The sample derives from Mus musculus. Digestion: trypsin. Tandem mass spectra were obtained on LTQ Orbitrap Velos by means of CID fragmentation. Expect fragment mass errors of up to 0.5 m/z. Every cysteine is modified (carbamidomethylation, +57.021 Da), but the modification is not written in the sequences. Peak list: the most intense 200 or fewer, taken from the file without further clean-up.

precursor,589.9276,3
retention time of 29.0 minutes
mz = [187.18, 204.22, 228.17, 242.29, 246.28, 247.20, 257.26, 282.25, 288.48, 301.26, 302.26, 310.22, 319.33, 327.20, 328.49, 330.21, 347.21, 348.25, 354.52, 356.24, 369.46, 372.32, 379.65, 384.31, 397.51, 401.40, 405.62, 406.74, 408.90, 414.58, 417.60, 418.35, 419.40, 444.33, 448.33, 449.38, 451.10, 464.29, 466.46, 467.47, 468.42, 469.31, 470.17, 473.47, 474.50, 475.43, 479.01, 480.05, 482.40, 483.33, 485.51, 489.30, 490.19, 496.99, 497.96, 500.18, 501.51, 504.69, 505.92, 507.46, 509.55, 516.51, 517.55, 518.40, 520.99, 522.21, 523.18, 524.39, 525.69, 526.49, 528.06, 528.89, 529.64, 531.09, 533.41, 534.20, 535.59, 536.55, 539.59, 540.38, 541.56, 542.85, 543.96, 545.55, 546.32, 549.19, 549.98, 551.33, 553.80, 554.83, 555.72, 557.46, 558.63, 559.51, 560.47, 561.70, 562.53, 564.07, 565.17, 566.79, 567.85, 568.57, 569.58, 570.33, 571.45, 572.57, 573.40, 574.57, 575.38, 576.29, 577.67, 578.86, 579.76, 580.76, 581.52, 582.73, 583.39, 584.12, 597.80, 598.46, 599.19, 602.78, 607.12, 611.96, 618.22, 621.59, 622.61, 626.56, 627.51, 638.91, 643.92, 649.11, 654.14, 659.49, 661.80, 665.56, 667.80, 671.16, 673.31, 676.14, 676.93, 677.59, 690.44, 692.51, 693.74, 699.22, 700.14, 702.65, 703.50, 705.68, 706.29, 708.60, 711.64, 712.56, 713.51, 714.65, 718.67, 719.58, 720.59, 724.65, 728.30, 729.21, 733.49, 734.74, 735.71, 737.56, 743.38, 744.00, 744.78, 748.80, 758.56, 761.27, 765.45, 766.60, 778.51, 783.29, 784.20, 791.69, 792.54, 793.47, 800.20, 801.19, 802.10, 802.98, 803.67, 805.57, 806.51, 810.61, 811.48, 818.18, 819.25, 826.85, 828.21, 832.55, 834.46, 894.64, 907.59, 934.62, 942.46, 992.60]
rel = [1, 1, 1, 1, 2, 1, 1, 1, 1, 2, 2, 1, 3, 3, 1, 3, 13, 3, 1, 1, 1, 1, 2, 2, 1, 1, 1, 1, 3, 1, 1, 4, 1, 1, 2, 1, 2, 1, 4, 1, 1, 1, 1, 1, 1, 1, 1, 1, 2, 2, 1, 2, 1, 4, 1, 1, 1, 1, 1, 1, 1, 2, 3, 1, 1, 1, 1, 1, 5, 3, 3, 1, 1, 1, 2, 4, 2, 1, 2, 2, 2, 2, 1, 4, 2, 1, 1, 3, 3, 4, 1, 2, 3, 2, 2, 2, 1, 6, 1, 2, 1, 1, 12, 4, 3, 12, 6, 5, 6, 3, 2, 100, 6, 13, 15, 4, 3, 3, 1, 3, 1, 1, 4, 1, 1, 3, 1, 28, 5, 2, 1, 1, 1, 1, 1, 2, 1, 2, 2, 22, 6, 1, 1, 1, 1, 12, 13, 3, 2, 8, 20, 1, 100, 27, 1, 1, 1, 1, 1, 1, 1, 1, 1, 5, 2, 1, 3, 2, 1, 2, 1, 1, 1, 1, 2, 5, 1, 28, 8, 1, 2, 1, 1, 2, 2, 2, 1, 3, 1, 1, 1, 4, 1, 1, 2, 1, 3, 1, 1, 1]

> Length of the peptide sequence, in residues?
Residues: 14.

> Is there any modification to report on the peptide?
Negative.

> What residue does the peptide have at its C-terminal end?
Arginine, written R.

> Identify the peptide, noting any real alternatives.
1. WCAVSNSEEEKCLR, probable, 90%

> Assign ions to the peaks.
626.56	y10++
676.14	y11++
711.64	y12++
791.69	y13++
347.21	b2
700.14	b6-H2O

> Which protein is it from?
Lactotransferrin (Ltf, P08071), residues 26 to 39.

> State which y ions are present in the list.
y10, y11, y12 and y13.

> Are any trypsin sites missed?
Cleavage did not occur after K11; the total is 1.